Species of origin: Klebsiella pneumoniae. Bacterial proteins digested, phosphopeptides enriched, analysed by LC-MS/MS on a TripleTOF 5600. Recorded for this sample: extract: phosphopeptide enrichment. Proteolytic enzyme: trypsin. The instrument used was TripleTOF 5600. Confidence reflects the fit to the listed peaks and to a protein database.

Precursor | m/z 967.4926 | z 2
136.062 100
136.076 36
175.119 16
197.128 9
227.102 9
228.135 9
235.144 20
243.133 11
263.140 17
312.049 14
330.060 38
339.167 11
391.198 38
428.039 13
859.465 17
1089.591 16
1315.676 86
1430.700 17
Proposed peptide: YVQIDPEMVSVQLEQR (90%)
Formula: C84H136N22O28S
Explained intensity: 58%
Cleavages seen: 6 of 15
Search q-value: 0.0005
Species: Klebsiella pneumoniae
Precursor neutral mass: 1932.971 Da
Labelled peaks:
136.076: immonium Y
175.119: y1+
227.102: int(PE)
228.135: int(VQ)
235.144: a2+
243.133: int(LE)
263.140: b2+
391.198: b3+
859.465: y7+
1315.676: y11+
1430.700: y12+